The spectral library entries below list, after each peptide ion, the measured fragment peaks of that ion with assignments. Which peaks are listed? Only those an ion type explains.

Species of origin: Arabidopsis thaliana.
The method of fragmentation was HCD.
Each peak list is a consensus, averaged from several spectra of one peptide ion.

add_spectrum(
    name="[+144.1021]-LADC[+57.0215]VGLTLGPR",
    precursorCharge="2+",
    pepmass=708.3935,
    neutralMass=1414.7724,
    ions=[
    (145.109,100,"intact tag"),
    (444.257,46,"b3"),
    (972.530,25,"y9"),
    (258.193,25,"b1"),
    (312.166,21,"y3-NH3"),
    (230.199,18,"a1"),
    (713.430,17,"y7"),
    (255.145,15,"y2-NH3"),
    (175.119,15,"y1"),
    (1158.591,13,"y11"),
    (760.377,11,"b6"),
    (604.286,10,"b4"),
    (158.092,8,"y1-NH3"),
    (812.494,8,"y8"),
    (329.193,7,"y3"),
    (442.278,7,"y4"),
    (329.232,6,"b2"),
    (576.292,6,"a4"),
    (425.250,6,"y4-NH3"),
    (317.129,4,"internal-C[+57.0215]VG")
]
)
Conf.: very strong

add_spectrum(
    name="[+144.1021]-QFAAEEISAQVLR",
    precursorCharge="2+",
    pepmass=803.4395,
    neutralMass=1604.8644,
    ions=[
    (145.109,100,"intact tag"),
    (273.168,69,"b1"),
    (175.119,37,"y1"),
    (245.173,32,"a1"),
    (491.273,27,"b3"),
    (420.235,24,"b2"),
    (786.483,16,"y7"),
    (820.395,14,"b6"),
    (562.311,12,"b4"),
    (1115.605,12,"y10"),
    (691.352,12,"b5"),
    (915.527,11,"y8"),
    (673.398,11,"y6"),
    (1186.644,10,"y11"),
    (158.092,9,"y1-NH3"),
    (1333.713,8,"y12"),
    (1044.565,8,"y9"),
    (271.177,7,"y2-NH3"),
    (392.241,6,"a2"),
    (259.093,6,"internal-EE"),
    (200.103,6,"internal-AQ"),
    (288.203,6,"y2"),
    (463.279,6,"a3"),
    (287.135,6,"internal-SAQ"),
    (201.087,5,"internal-AE"),
    (586.366,5,"y5"),
    (387.271,4,"y3"),
    (386.203,4,"internal-SAQV"),
    (159.076,4,"internal-SA"),
    (330.126,4,"internal-AEE"),
    (101.071,4,"imm Q"),
    (131.081,4,"internal-SA-CO"),
    (370.245,3,"y3-NH3")
]
)
Conf.: very strong

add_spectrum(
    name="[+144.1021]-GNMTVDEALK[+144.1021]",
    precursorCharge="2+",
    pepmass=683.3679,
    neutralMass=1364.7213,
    ions=[
    (291.215,100,"y1"),
    (316.174,58,"b2"),
    (404.299,38,"y2"),
    (530.252,36,"b4-H2O"),
    (419.220,25,"a3"),
    (447.215,23,"b3"),
    (145.108,23,"intact tag"),
    (202.130,22,"b1"),
    (475.337,18,"y3"),
    (604.378,16,"y4"),
    (762.361,15,"b6"),
    (288.179,15,"a2"),
    (174.135,14,"a1"),
    (586.362,10,"y4-H2O"),
    (719.407,9,"y5"),
    (245.077,8,"internal-DE"),
    (316.114,7,"internal-DEA"),
    (548.263,6,"b4"),
    (891.400,5,"b7"),
    (818.474,5,"y6"),
    (629.319,5,"b5-H2O"),
    (919.524,4,"y7"),
    (647.331,4,"b5"),
    (520.268,3,"a4"),
    (215.103,2,"internal-VD"),
    (274.189,2,"y1-NH3"),
    (745.334,2,"b6-NH3"),
    (744.353,2,"b6-H2O"),
    (344.147,2,"internal-VDE"),
    (217.082,2,"internal-DE-CO")
]
)
Conf.: very strong

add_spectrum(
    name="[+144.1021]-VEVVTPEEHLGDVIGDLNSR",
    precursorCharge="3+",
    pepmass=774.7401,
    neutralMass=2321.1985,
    ions=[
    (110.071,100,"imm H"),
    (145.109,39,"intact tag"),
    (489.277,30,"y4"),
    (571.356,28,"b4"),
    (654.392,24,"b5-H2O"),
    (1045.525,20,"y10"),
    (873.476,17,"y8"),
    (672.404,16,"b5"),
    (227.102,12,"internal-PE"),
    (244.177,12,"b1"),
    (356.145,11,"internal-PEE"),
    (267.108,11,"internal-EH"),
    (444.293,11,"a3"),
    (249.098,11,"internal-EH-H2O"),
    (661.324,10,"y6"),
    (229.118,10,"internal-EV"),
    (216.182,8,"a1"),
    (1158.608,8,"y11"),
    (251.149,8,"internal-HL"),
    (201.123,8,"internal-VT"),
    (175.119,8,"y1"),
    (199.107,7,"internal-TP"),
    (223.155,7,"internal-HL-CO"),
    (493.202,5,"internal-PEEH"),
    (286.139,5,"internal-LGD"),
    (582.801,5,"b9²⁺"),
    (1027.538,4,"b8"),
    (158.092,4,"y1-NH3"),
    (359.166,4,"y3-NH3"),
    (345.225,3,"a2"),
    (423.196,3,"internal-HLGD"),
    (245.125,3,"y2-NH3"),
    (988.502,3,"y9"),
    (328.185,3,"internal-EVV"),
    (239.113,3,"internal-EH-CO"),
    (102.055,3,"imm E"),
    (262.151,3,"y2"),
    (183.112,3,"internal-VT-H2O"),
    (543.366,3,"a4"),
    (898.497,3,"b7"),
    (376.195,3,"y3"),
    (604.304,2,"y5"),
    (228.134,2,"internal-LN"),
    (380.193,2,"internal-EHL"),
    (457.187,2,"internal-TPEE")
]
)
Conf.: very strong

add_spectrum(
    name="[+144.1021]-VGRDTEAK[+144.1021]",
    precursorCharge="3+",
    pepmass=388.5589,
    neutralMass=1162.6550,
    ions=[
    (291.216,100,"y1"),
    (362.252,70,"y2"),
    (145.108,51,"intact tag"),
    (286.668,24,"b4²⁺"),
    (555.302,22,"b4-NH3"),
    (473.285,20,"y3-H2O"),
    (460.750,17,"y7²⁺"),
    (229.154,16,"b3²⁺"),
    (440.274,14,"b3-NH3"),
    (301.200,14,"b2"),
    (592.342,11,"y4"),
    (102.055,11,"imm E"),
    (491.295,10,"y3"),
    (244.178,8,"b1"),
    (216.183,6,"a1"),
    (401.713,6,"b6²⁺"),
    (428.224,6,"b7-H2O²⁺"),
    (707.371,6,"y5"),
    (423.727,4,"y6-NH3²⁺")
]
)
Conf.: very strong

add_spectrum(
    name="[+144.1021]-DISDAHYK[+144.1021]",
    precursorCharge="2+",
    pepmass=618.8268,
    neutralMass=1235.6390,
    ions=[
    (291.216,100,"y1"),
    (260.137,93,"b1"),
    (454.279,93,"y2"),
    (575.281,47,"b4"),
    (145.109,35,"intact tag"),
    (110.071,35,"imm H"),
    (646.318,20,"b5"),
    (662.375,19,"y4"),
    (591.338,15,"y3"),
    (373.220,11,"b2"),
    (209.104,10,"internal-AH"),
    (442.242,10,"b3-H2O"),
    (345.227,9,"a2"),
    (557.269,8,"b4-H2O"),
    (864.434,6,"y6"),
    (460.254,6,"b3"),
    (663.387,6,"y4 isotope"),
    (411.161,5,"internal-SDAH"),
    (301.130,5,"internal-HY"),
    (273.136,5,"internal-HY-CO"),
    (755.381,4,"a6"),
    (324.131,4,"internal-DAH"),
    (181.108,4,"internal-AH-CO"),
    (777.395,3,"y5"),
    (783.378,3,"b6"),
    (977.511,3,"y7"),
    (136.075,3,"imm Y"),
    (201.124,2,"internal-IS")
]
)
Conf.: very strong